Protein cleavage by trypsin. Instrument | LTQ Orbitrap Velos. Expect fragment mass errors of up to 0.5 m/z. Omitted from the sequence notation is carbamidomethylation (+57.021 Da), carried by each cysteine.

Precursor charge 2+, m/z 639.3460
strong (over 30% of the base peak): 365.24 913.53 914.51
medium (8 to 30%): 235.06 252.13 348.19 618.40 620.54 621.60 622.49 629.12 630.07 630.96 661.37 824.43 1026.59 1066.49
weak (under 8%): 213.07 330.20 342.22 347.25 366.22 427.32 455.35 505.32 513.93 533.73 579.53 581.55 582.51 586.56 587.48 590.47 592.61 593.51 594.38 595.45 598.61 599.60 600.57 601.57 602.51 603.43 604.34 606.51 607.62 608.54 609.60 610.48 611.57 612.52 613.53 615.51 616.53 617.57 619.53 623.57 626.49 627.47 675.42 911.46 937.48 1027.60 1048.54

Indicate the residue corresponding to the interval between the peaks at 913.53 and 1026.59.
Taking the difference yields 113.06, in agreement with leucine or isoleucine (L/I), residue mass 113.08.

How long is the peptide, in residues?
It has 11 residues.

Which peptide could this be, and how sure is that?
{"NHIPAQTLIDR": 0.99}

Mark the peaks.
235.06	b2-17
252.13	b2
347.25	b3-18
348.19	b3-17
365.24	b3
366.22	b3 isotope
661.37	b6
913.53	y8
914.51	y8 isotope
1026.59	y9
1027.60	y9 isotope

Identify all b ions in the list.
b2, b3 and b6.

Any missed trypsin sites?
No site was missed.